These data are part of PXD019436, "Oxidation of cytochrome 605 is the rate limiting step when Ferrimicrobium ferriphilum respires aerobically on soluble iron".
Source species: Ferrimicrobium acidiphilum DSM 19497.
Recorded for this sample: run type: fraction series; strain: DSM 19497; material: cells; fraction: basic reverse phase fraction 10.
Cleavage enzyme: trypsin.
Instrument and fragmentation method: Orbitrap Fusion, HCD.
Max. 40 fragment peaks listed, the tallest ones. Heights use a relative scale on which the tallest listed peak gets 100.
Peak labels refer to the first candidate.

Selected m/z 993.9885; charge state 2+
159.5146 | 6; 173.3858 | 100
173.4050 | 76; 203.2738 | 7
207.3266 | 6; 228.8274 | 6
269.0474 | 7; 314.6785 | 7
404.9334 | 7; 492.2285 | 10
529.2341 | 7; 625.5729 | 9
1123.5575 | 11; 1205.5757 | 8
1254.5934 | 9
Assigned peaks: {"492.2285": "y5", "1123.5575": "b11", "1254.5934": "b12"}
Plausible peptides:
* VPNLDDDLGLAMAGITIGSD, 60%